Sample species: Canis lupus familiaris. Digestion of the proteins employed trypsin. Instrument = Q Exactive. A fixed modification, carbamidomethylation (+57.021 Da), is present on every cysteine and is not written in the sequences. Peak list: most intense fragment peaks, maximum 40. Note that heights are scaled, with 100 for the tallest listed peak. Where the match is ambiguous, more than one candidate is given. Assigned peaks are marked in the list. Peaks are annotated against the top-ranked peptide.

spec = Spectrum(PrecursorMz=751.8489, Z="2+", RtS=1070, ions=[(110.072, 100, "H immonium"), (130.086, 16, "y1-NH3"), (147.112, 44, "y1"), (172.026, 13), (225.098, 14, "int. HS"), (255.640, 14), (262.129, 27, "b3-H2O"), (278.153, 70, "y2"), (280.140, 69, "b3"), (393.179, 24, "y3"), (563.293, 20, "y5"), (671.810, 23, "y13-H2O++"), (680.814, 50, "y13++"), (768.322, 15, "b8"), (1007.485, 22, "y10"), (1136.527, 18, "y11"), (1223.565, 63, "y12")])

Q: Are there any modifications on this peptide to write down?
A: Nope.

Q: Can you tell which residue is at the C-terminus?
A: Lysine (K)

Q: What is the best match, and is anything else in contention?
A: AAHSEGNTTAGLDMK (near certain, 99%)

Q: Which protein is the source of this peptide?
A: T-complex protein 1 subunit beta (LOC100686930, A0A8C0QNN5), residues 467 to 481.

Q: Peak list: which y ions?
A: y1, y2, y3, y5, y10, y11, y12 and y13.

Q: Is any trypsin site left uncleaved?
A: It has none.

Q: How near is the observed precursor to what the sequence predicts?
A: The calculated m/z equals 751.8488; accordingly, the error equals +0.1 ppm.